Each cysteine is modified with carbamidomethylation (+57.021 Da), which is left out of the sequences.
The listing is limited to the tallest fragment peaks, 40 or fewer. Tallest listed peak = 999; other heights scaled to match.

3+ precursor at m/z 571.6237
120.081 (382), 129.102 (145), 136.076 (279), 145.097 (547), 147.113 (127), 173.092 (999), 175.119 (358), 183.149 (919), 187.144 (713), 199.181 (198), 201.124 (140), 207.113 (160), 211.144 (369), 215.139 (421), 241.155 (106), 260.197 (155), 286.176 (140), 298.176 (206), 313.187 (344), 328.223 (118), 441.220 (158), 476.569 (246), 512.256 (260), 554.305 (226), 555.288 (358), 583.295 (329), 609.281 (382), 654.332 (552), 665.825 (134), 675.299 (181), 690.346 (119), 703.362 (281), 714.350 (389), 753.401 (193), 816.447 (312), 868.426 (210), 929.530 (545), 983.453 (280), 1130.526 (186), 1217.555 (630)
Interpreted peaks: 175.119 is y1, 441.220 is y3, 512.256 is y4, 583.295 is y5, 654.332 is y6, 753.401 is y7, 868.426 is y8, 983.453 is y9, 1130.526 is y10, 1217.555 is y11, 609.281 is y11++, 665.825 is y12++, 714.350 is y13++, 476.569 is y13+++, 173.092 is b2, 286.176 is b3, 145.097 is a2, 183.149 is LP-CO internal, 201.124 is IS internal, 211.144 is LP internal, 298.176 is PIS internal, 313.187 is VAAA internal, 675.299 is PISFDD internal, 120.081 is immonium F
ID: TALPISFDDVAAAHER
Confidence: near certain
Mods: none
Elemental formula: C75H117N21O25
Theoretical neutral mass: 1711.8529 Da
Protein match: Threo-3-hydroxy-L-aspartate ammonia-lyase (tdcB, Q0K3S3)
Neutral mass: 1711.849 Da
Order taken from the database: T1-A2, H14-E15
Probable second peptide in the scan: TILLEVDGGVK, charge 2, m/z 572.33; its peaks: 147.113 is y1, 215.139 is b2, 328.223 is b3, 703.362 is y7, 816.447 is y8, 929.530 is y9

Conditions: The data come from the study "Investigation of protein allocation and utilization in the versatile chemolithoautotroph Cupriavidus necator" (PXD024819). Sample from Cupriavidus necator H16. Sample conditions: strain: H16 (DSM 428); genome: GCA_000009285.2; material: whole cells; setting: chemostat steady state; medium: minimal medium, ammonium limitation (fructose carbon source); dilution rate: 0.20 per hour. The protease here was trypsin. Data were collected with HCD fragmentation on Q Exactive HF.